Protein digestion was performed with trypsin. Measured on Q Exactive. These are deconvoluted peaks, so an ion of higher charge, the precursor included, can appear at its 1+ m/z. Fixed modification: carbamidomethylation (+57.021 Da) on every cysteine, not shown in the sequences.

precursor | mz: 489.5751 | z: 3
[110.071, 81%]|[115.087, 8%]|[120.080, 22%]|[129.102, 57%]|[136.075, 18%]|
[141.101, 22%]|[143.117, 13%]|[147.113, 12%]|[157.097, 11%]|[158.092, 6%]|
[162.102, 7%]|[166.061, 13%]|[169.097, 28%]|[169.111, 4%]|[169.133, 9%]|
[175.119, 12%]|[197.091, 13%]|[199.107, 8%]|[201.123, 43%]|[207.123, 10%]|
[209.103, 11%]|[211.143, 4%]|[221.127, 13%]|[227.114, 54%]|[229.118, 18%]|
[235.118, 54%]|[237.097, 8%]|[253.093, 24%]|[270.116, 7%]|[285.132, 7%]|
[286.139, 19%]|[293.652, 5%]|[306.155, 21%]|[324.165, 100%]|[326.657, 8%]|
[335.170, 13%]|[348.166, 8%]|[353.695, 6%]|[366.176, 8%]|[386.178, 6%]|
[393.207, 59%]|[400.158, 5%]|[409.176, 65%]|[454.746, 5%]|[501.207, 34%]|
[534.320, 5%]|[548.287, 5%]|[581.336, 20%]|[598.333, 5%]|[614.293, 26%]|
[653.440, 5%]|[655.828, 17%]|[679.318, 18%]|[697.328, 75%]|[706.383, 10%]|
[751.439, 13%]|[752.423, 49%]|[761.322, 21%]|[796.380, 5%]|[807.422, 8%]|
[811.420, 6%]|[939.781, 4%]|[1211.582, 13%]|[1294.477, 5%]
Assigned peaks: 110.071 is H immonium, 120.080 is F immonium, 209.103 is y2-H2O, 221.127 is a2, 227.114 is y2, 306.155 is y3-H2O, 324.165 is y3, 353.695 is y7 2+, 366.176 is HDL internal, 386.178 is b3, 400.158 is FHD internal, 501.207 is b4, 614.293 is b5, 697.328 is b6-CH4SO, 706.383 is y7, 761.322 is b6
What it could be:
  TFHDLM(+15.99)PAITPHA - 99%
PTMs: oxidation on M6 | Formula: C66H99N17O19S | Calculated monoisotopic mass: 1465.7024 Da | Precursor error: +0.7 ppm | Explained intensity: 39% | Bond coverage: 6 of 12 | Residues whose order the peaks leave open: T1-H3, P7-T10, H12-A13